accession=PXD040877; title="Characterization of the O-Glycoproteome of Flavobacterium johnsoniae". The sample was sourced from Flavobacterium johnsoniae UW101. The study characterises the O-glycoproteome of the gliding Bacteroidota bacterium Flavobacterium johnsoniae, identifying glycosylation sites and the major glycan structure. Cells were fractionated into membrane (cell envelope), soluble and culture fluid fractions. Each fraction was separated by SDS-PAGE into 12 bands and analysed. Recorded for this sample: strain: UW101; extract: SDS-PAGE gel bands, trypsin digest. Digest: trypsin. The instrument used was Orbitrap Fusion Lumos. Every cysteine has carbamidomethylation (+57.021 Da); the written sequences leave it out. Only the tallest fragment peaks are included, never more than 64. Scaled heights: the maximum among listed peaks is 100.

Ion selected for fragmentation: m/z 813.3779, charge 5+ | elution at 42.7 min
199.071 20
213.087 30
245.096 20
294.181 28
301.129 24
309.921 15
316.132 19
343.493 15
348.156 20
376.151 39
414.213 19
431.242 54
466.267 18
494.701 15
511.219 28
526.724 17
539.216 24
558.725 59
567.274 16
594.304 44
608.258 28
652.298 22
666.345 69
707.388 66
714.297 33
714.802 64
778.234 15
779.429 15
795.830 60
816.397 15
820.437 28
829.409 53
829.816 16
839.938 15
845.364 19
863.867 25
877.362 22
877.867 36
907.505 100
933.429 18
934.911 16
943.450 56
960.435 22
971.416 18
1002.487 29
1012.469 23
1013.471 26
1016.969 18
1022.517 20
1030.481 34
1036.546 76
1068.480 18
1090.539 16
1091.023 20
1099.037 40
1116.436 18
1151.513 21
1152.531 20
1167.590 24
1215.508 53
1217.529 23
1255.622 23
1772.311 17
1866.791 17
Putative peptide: M[+15.9949]PAGNEYHAEVPDYYLPPKEDVYNSMESLIYHFK
Estimated confidence: 90%
Other contenders: none close
Molecular formula: C186H264N42O57S2
Matched intensity: 56%
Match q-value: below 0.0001
Species: Flavobacterium johnsoniae
Observed mass: 4061.853 Da
Marked peaks:
  907.505 y7
  1036.546 y8
  666.345 int PPKEDV
  707.388 y5
  795.830 b14^2+
  558.725 b10^2+
  431.242 y3
  1215.508 b11
  594.304 y4
  1099.037 y18^2+
  376.151 int PDY
  877.867 b15^2+ 13C
  714.297 b13^2+
  213.087 int PD
  294.181 y2
  608.258 b11^2+
  301.129 int YH
  1167.590 y9
  539.216 int PDYY
  877.362 b15^2+
  652.298 int PDYYL
  1151.513 b11-64
  245.096 b2
  316.132 b3
  414.213 y3-17
  1116.436 b10
  1866.791 b16
  567.274 int PPKED